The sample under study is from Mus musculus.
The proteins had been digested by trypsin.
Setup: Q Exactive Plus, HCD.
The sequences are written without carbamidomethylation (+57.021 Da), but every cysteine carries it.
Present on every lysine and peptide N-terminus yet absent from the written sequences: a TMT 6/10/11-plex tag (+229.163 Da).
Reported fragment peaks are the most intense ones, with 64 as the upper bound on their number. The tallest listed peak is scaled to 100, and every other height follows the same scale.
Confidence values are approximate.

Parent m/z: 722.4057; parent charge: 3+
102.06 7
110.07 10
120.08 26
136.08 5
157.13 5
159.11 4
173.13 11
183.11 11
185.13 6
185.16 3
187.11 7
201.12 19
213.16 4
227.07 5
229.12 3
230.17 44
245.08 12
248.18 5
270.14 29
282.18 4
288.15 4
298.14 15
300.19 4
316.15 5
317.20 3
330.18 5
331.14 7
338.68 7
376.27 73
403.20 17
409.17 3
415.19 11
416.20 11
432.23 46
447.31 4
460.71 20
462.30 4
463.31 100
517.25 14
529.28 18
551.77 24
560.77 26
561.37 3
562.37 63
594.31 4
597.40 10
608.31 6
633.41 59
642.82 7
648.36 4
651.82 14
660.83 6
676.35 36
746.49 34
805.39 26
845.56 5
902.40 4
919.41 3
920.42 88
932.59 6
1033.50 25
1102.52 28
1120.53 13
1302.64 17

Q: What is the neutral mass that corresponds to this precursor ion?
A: Taking the proton mass 1.00728 off the m/z and then multiplying by 3 gives 2164.195 Da.

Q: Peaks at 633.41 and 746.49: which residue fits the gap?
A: Gap 113.08: leucine or isoleucine (L/I), residue mass 113.08.

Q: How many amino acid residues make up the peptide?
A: Peptide length = 16 residues.

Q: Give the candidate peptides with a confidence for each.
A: SDPFEDLSLSVLAVSK
Chance of being right: 0.99

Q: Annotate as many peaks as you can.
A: 102.06 Imm-E | 120.08 Imm-F | 157.13 LA-CO internal | 159.11 SV-CO internal | 173.13 LS-CO internal | 183.11 LS-H2O internal | 185.13 LA internal | 185.16 VL-CO internal | 187.11 SV internal | 201.12 LS internal | 213.16 VL internal | 227.07 ED-H2O internal | 229.12 DL internal | 230.17 intact tag | 245.08 ED internal | 270.14 SLS-H2O internal | 282.18 LSV-H2O internal | 288.15 SLS internal | 298.14 DLS-H2O internal | 300.19 LSV internal | 316.15 DLS internal | 317.20 b1 | 376.27 y1 | 432.23 b2 | 463.31 y2 | 529.28 b3 | 562.37 y3 | 633.41 y4 | 648.36 a4 | 676.35 b4 | 746.49 y5 | 805.39 b5 | 845.56 y6 | 902.40 b6-H2O | 920.42 b6 | 932.59 y7 | 1033.50 b7 | 1102.52 b8-H2O | 1120.53 b8 | 1302.64 b10-H2O